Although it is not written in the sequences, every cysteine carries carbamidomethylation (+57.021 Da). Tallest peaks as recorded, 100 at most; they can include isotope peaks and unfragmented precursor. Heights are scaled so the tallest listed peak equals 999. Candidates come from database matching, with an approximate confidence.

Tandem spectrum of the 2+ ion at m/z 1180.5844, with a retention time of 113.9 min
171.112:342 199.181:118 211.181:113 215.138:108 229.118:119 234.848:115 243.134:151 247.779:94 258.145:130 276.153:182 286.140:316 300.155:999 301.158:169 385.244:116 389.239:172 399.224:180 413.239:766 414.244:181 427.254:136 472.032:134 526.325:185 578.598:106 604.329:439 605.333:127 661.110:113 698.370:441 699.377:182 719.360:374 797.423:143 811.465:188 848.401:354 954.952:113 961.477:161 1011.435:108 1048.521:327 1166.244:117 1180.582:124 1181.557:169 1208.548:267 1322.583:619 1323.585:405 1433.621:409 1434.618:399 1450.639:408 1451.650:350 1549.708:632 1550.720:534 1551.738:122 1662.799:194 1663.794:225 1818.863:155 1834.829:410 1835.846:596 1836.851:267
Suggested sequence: AVELLGDIVQNCSLEDSQIEK [99%]
Mods: only the fixed ones
Calculated monoisotopic mass: 2359.1577 Da
Intensity explained: 87%
Cleavages seen: 16 of 20
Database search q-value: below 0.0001
Annotated peaks: 171.112 b(2) | 215.138 int. EL-CO | 229.118 int. VE | 243.134 int. EL | 258.145 y(2)-H2O | 276.153 y(2) | 286.140 int. LGD | 300.155 b(3) | 301.158 b(3) isotope | 385.244 a(4) | 389.239 y(3) | 399.224 int. LLGD | 413.239 b(4) | 414.244 b(4) isotope | 526.325 b(5) | 604.329 y(5) | 605.333 y(5) isotope | 698.370 b(7) | 699.377 b(7) isotope | 719.360 y(6) | 811.465 b(8) | 848.401 y(7) | 961.477 y(8) | 1048.521 y(9) | 1180.582 precursor 2+ | 1208.548 y(10) | 1322.583 y(11) | 1323.585 y(11) isotope | 1433.621 y(12)-NH3 | 1434.618 y(12)-NH3 isotope | 1450.639 y(12) | 1451.650 y(12) isotope | 1549.708 y(13) | 1550.720 y(13) isotope | 1662.799 y(14) | 1663.794 y(14) isotope | 1834.829 y(16) | 1835.846 y(16) isotope | 1836.851 y(16) 2nd isotope

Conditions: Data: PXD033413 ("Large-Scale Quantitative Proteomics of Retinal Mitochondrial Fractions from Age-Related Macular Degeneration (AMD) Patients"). Source organism: Homo sapiens. The sample: material: retinal pigment epithelium, organelle-enriched fraction; clinical group: no AMD (Minnesota Grading System stage 1). Protease for the digest: trypsin. Recorded on Orbitrap Fusion Lumos.